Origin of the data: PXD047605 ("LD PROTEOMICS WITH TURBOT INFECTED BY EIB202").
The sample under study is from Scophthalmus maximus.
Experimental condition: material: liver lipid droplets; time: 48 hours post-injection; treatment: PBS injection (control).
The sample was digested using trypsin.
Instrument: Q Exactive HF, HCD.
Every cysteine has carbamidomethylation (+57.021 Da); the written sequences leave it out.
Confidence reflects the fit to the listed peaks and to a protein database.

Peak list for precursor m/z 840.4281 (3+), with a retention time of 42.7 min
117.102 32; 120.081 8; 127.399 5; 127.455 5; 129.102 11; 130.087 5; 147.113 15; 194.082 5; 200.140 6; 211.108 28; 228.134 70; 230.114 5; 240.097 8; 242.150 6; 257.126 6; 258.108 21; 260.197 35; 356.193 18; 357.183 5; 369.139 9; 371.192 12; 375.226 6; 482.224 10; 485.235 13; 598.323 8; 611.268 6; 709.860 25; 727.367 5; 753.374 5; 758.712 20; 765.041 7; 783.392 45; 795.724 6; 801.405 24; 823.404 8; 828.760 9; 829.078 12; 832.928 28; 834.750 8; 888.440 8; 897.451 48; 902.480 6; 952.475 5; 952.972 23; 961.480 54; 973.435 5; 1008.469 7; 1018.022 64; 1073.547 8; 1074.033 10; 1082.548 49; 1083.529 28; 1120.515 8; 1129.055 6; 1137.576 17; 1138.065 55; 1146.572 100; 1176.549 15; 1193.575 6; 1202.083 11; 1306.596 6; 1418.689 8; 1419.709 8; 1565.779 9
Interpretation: VQQELQEVFGSSERPVTTEDLK [confident, 99%]
Elemental formula: C108H175N29O40
Calculated mass: 2518.2551 Da
Explained intensity: 76%
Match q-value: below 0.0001
Assignments:
117.102 32 [n/a]; 120.081 8 [F immonium]; 127.399 5 [n/a]; 127.455 5 [n/a]; 129.102 11 [y1-H2O]; 130.087 5 [y1-NH3]; 147.113 15 [y1]; 194.082 5 [n/a]; 200.140 6 [a2]; 211.108 28 [b2-NH3]; 228.134 70 [b2]; 230.114 5 [internal QE-CO]; 240.097 8 [internal QE-H2O]; 242.150 6 [internal LQ]; 257.126 6 [internal QQ]; 258.108 21 [internal QE]; 260.197 35 [y2]; 356.193 18 [b3]; 357.183 5 [n/a]; 369.139 9 [n/a]; 371.192 12 [internal QEL]; 375.226 6 [y3]; 482.224 10 [n/a]; 485.235 13 [b4]; 598.323 8 [b5]; 611.268 6 [n/a]; 709.860 25 [y13++]; 727.367 5 [n/a]; 753.374 5 [n/a]; 758.712 20 [n/a]; 765.041 7 [n/a]; 783.392 45 [y14++]; 795.724 6 [n/a]; 801.405 24 [n/a]; 823.404 8 [n/a]; 828.760 9 [n/a]; 829.078 12 [n/a]; 832.928 28 [y15++]; 834.750 8 [p-NH3+++]; 888.440 8 [y16-H2O++]; 897.451 48 [y16++]; 902.480 6 [y8]; 952.475 5 [y17-H2O++]; 952.972 23 [y17-NH3++]; 961.480 54 [y17++]; 973.435 5 [n/a]; 1008.469 7 [n/a]; 1018.022 64 [y18++]; 1073.547 8 [y19-H2O++]; 1074.033 10 [y19-NH3++]; 1082.548 49 [y19++]; 1083.529 28 [n/a]; 1120.515 8 [n/a]; 1129.055 6 [n/a]; 1137.576 17 [y20-H2O++]; 1138.065 55 [y20-NH3++]; 1146.572 100 [y20++]; 1176.549 15 [n/a]; 1193.575 6 [n/a]; 1202.083 11 [y21-NH3++]; 1306.596 6 [n/a]; 1418.689 8 [n/a]; 1419.709 8 [n/a]; 1565.779 9 [y14]